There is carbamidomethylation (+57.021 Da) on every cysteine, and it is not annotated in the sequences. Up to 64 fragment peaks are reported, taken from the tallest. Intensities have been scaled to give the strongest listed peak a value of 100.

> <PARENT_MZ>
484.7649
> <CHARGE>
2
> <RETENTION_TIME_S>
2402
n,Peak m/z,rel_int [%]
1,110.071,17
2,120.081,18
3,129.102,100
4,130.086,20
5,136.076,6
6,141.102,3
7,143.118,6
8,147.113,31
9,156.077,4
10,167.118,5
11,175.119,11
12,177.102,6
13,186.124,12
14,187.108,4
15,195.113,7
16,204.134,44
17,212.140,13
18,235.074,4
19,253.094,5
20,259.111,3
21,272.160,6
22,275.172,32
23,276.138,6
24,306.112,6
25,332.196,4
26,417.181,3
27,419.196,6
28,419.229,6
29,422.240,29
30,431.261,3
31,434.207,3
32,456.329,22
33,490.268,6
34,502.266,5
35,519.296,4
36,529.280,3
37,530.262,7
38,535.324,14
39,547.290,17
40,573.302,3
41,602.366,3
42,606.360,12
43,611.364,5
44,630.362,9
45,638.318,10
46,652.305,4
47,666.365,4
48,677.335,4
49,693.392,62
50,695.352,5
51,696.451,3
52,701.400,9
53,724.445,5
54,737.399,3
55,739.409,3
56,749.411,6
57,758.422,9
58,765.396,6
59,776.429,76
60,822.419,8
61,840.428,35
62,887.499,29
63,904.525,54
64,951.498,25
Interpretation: KM(+15.99)SALFAGK
Estimated probability: 0.99
Modifications: oxidation on M2; Monoisotopic mass: 967.5161 Da; Intensity explained: 71%; Order not fixed by the main ion series: none
Annotation: {"F immonium": 120.081, "y1-18": 129.102, "y1-17": 130.086, "y1": 147.113, "y2-18": 186.124, "y2-17": 187.108, "y2": 204.134, "b2-64": 212.140, "internal M(+15.99)S": 235.074, "b2-17": 259.111, "internal SAL": 272.160, "y3": 275.172, "b2": 276.138, "internal M(+15.99)SA": 306.112, "internal ALF": 332.196, "b4-17": 417.181, "internal M(+15.99)SAL": 419.196, "internal SALF": 419.229, "y4": 422.240, "b4": 434.207, "a5": 519.296, "b5-18": 529.280, "b5-17": 530.262, "y5": 535.324, "b5": 547.290, "y6": 606.360, "b6-64": 630.362, "b6-17": 677.335, "y7": 693.392, "b7-64": 701.400, "a7": 737.399, "b8-64": 758.422, "b7": 765.396, "y8-64": 776.429, "b8": 822.419, "y8": 840.428}

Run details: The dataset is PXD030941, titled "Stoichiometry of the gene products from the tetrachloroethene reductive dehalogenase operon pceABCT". Proteins were proteolysed with trypsin. Acquisition instrument: Orbitrap Exploris 480.